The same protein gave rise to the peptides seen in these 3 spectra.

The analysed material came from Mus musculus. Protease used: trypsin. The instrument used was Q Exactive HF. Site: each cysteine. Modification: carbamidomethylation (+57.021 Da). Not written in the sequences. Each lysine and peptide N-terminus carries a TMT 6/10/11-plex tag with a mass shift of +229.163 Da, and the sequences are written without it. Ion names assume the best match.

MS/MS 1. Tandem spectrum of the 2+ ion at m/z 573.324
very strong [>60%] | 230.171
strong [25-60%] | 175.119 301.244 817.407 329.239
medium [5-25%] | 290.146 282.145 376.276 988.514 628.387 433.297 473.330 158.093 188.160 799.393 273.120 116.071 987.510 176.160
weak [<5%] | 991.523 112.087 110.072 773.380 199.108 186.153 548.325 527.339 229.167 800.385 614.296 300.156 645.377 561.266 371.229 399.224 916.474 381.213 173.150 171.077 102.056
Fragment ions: {"102.056": "immonium E", "112.087": "immonium R-NH3", "158.093": "y1-NH3", "175.119": "y1", "199.108": "internal-PT", "230.171": "tag ion", "273.120": "y2-NH3", "282.145": "internal-PTT-H2O", "290.146": "y2", "300.156": "internal-PTT", "301.244": "a1", "329.239": "b1", "399.224": "internal-PTTV", "527.339": "b3", "628.387": "b4", "799.393": "y7-H2O", "800.385": "y7-NH3", "817.407": "y7"}
Leading candidate: VPTTVEDR
How sure: 99%
Could also be: nothing close

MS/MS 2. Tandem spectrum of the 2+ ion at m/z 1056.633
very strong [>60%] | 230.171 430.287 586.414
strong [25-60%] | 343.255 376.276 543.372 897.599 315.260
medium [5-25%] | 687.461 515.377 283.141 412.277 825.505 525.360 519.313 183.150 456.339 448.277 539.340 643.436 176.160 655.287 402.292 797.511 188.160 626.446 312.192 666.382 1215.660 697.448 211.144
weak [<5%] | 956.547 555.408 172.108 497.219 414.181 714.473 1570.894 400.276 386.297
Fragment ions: {"183.150": "internal-LP-CO", "211.144": "internal-LP", "230.171": "tag ion", "283.141": "internal-PGQ", "312.192": "internal-TPI", "315.260": "a1", "343.255": "b1", "376.276": "y1", "402.292": "a2", "412.277": "b2-H2O", "414.181": "internal-PGQM", "430.287": "b2", "515.377": "a3", "525.360": "b3-H2O", "543.372": "b3", "586.414": "y3", "687.461": "y4", "697.448": "b5", "797.511": "a6", "825.505": "b6", "897.599": "y6", "956.547": "b7", "1215.660": "b10"}
Leading candidate: ISLPGQMTGTPITPLK
How sure: 99%
Could also be: nothing close

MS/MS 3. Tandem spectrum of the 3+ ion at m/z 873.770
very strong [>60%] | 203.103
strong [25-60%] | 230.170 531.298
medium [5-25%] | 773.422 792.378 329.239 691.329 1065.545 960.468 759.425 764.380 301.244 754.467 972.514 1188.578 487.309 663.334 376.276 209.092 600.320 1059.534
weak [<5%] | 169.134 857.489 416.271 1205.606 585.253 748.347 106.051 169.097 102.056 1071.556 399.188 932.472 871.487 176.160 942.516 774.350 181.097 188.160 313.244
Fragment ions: {"102.056": "immonium E", "106.051": "y1", "169.097": "internal-PA", "203.103": "y2", "230.170": "tag ion", "301.244": "a1", "329.239": "b1", "399.188": "internal-PVSD", "416.271": "b2", "487.309": "internal-EK", "531.298": "b3", "585.253": "internal-PVSDAD", "663.334": "a4", "691.329": "b4", "754.467": "internal-PAVEK", "764.380": "a5", "773.422": "b10 2+", "792.378": "b5", "871.487": "b12 2+", "932.472": "a7", "960.468": "b7", "972.514": "b14 2+", "1059.534": "b8", "1065.545": "b16 2+", "1188.578": "b9"}
Leading candidate: VSDCTPAVEKPVSDADASEPS
How sure: 99%
Could also be: nothing close

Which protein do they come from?
Golgi reassembly-stacking protein 2 (Gorasp2, Q99JX3).

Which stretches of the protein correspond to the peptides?
ISLPGQMTGTPITPLK (213-228), VPTTVEDR (423-430), VSDCTPAVEKPVSDADASEPS (431-451).

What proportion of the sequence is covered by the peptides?
Residue count: 45 covered of 451 total (10%).